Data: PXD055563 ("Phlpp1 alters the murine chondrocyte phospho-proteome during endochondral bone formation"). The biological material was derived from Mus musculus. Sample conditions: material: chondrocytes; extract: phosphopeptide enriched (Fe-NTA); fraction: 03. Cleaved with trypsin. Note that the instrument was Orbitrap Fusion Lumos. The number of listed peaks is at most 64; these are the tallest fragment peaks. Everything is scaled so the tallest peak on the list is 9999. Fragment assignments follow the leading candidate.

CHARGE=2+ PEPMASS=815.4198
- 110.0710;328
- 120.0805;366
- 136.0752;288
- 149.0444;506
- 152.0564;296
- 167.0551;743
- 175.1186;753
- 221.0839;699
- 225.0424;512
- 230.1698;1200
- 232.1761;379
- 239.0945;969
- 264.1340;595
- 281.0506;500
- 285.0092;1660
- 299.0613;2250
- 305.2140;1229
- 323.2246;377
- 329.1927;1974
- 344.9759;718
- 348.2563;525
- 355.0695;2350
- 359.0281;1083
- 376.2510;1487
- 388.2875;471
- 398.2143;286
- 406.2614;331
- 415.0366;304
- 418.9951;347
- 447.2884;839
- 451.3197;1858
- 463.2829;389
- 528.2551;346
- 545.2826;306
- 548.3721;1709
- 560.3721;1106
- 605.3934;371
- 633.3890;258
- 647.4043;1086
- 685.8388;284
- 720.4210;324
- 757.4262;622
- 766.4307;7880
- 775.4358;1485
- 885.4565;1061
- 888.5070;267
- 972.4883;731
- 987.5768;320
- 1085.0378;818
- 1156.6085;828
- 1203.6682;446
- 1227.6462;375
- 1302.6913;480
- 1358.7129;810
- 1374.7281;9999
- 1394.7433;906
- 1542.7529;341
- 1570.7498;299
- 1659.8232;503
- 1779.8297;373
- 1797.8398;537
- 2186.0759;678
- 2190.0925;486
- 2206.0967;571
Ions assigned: {"766.43": "p-98^2", "329.19": "y3", "376.25": "b1", "305.21": "intact tag", "560.37": "b3", "647.40": "b4", "885.46": "y9-98", "447.29": "b2", "1156.61": "y12-98", "175.12": "y1", "972.49": "y10-98", "348.26": "a1", "1203.67": "b10-98", "120.08": "Imm-F", "987.58": "b8", "545.28": "y5-98", "398.21": "y4-98", "888.51": "b7"}
Proposed sequence: (+304.21)-AALSPGSVFS(+79.97)PGR, very strong
Precursor error: +0.1 ppm
Cleavages seen: 8 of 12
Protein match: Kinase (Itpkb, B2RXC2)
Species: Mus musculus
Precursor neutral mass: 1628.825 Da
Order not fixed by the main ion series: P5-S7, F9-S10, P11-G12